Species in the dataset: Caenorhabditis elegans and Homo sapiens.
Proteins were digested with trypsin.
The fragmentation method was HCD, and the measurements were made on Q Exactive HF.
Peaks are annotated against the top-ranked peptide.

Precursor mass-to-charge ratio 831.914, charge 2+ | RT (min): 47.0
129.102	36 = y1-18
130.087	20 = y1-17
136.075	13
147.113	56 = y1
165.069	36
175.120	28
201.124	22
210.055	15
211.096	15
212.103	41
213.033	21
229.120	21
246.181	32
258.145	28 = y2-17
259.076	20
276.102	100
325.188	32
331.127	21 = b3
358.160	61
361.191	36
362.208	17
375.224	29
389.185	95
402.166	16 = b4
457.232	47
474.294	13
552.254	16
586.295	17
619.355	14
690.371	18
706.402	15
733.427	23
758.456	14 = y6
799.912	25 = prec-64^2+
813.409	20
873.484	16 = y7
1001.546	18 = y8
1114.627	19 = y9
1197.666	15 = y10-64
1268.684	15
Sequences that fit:
- SDQAM[+15.9949]LQDDRVIQK	secure
Calculated mass: 1661.8043 Da; Bond coverage: 7 of 13; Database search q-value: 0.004; Protein: Myosin-11 (nmy-1, Q20641); Protein positions: 374-387